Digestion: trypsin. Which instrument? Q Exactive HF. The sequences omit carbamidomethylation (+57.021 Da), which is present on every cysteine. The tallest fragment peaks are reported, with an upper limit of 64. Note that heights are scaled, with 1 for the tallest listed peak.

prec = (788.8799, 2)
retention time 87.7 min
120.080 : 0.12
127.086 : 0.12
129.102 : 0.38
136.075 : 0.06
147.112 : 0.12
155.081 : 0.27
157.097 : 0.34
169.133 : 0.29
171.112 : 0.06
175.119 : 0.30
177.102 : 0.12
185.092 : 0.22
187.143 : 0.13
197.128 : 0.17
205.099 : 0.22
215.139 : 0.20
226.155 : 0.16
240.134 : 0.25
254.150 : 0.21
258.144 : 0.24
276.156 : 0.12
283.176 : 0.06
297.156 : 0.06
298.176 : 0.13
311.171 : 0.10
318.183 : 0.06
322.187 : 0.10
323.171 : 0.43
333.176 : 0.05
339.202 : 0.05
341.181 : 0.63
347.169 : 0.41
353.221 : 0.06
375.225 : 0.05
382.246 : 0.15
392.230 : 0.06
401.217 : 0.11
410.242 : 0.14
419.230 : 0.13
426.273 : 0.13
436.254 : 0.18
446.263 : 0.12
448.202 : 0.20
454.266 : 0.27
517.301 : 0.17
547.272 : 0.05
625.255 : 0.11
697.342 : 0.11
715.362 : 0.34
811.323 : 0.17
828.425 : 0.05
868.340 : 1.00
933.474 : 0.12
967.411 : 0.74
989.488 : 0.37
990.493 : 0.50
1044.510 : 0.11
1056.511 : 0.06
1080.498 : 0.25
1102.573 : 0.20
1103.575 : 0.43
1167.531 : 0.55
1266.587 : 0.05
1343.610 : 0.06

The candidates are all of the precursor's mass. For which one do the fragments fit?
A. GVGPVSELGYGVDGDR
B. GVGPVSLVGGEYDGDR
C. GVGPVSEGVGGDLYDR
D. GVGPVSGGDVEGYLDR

Option B: GVGPVSLVGGEYDGDR. Series b and y, matched ions: 8 for A, 12 for B, 7 for C and 7 for D.

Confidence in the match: very strong, 99%
What each peak is:
* 175.119 = y1
* 347.169 = y3
* 625.255 = y5
* 811.323 = y7
* 868.340 = y8
* 967.411 = y9
* 1080.498 = y10
* 1167.531 = y11
* 1266.587 = y12
* 157.097 = b2
* 311.171 = b4
* 410.242 = b5
* 392.230 = b5-H2O
* 129.102 = a2
* 283.176 = a4
* 382.246 = a5
* 254.150 = internal VGP
* 341.181 = internal GPVS
* 353.221 = internal VGPV
* 136.075 = imm(Y)
Likely co-fragmented peptide: GVTTIIGGGDSVAAVEK [z=2] - y1 147.112, b3 258.144, y2 276.156, y3 375.225, y4 446.263, y5 517.301, y11 989.488, y12 1102.573